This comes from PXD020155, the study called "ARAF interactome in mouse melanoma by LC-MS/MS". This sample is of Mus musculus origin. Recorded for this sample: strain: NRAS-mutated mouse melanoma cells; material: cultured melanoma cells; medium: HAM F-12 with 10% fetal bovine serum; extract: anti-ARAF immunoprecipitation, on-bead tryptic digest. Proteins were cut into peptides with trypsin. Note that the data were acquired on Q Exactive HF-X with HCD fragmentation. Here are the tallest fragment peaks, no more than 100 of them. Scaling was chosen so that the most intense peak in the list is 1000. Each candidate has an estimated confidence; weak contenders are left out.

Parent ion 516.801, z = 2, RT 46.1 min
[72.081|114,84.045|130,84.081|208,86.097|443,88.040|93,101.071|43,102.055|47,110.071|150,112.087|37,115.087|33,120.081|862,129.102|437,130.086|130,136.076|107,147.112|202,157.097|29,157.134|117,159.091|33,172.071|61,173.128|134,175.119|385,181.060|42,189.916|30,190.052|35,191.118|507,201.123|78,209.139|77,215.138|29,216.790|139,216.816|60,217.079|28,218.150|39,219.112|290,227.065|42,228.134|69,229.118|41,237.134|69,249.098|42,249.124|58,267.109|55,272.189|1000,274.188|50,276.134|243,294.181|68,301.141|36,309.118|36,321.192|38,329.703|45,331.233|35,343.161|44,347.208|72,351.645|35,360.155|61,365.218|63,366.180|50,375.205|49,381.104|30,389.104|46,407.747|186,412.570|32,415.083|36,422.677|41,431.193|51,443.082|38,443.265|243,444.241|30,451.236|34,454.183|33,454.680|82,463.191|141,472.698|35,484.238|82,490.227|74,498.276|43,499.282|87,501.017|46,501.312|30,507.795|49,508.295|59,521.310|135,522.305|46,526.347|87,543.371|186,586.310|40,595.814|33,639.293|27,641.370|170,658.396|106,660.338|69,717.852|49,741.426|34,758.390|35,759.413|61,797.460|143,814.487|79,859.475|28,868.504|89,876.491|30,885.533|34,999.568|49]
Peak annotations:
  175.119 y1 +R
  274.188 y2 +V
  543.371 y4 +IR
  272.189 y4 2+
  658.396 y5 +D
  329.703 y5 2+
  814.487 y7 +GV
  407.747 y7 2+
  443.265 y8 2+ +A
  219.112 b2 +FA
  276.134 b3 +G
  375.205 b4 +V
  490.227 b5 +D
  759.413 b7 +IR
  526.347 y4-NH3
  641.370 y5-NH3
  321.192 y5-NH3 2+
  797.460 y7-NH3
  868.504 y8-NH3
  191.118 a2
  347.208 a4
  507.795 p-H2O 2+
  129.102 int. GV-CO
  157.097 int. GV
  201.123 int. DI-CO
  228.134 int. AGV
  229.118 int. DI
  343.161 int. AGVD
  72.081 imm. V
  86.097 imm. L/I
  88.040 imm. D
  112.087 imm. R-NH3
  120.081 imm. F
  508.295 p-H2O 2+ 13C
Peptide call: FAGVDIRVR [very strong]
Mods: none
Calculated mass: 1031.5876 Da
Matched intensity: 61%
Backbone bonds with an ion: 7 of 8
Protein match: Small ribosomal subunit protein uS9 (Rps16, P14131)
Species: Mus musculus
Order not shown by the fragments: I6-R7